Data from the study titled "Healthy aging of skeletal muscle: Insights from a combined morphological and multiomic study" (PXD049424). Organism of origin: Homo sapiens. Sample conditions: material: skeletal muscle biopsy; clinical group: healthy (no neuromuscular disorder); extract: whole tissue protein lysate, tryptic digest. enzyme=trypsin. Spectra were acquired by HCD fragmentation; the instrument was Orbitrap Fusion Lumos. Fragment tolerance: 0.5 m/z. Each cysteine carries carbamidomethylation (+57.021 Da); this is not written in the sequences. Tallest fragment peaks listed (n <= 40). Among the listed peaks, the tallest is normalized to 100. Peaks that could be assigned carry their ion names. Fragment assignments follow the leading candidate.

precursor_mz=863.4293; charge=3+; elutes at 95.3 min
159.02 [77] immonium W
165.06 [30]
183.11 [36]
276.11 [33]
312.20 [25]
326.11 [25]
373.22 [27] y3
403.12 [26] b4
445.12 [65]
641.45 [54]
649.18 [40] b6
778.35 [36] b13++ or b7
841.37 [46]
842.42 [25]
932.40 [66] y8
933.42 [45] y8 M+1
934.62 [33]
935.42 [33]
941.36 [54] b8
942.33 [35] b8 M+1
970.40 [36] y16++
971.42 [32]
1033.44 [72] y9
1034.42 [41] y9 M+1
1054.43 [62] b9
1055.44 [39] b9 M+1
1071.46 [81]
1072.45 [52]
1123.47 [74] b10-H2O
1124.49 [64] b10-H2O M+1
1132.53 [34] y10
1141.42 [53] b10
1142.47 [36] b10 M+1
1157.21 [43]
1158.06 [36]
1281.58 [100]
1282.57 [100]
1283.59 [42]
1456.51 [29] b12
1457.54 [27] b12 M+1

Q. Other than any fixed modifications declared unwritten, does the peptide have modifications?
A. Yes, modified as follows: cyclisation to pyroglutamate on the N-terminus.

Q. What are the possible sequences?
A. (pyro)-QGPHFVEYLSWEVTGECNVLLK
How sure: fairly confident, 90%

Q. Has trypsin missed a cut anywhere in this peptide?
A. Count: 0.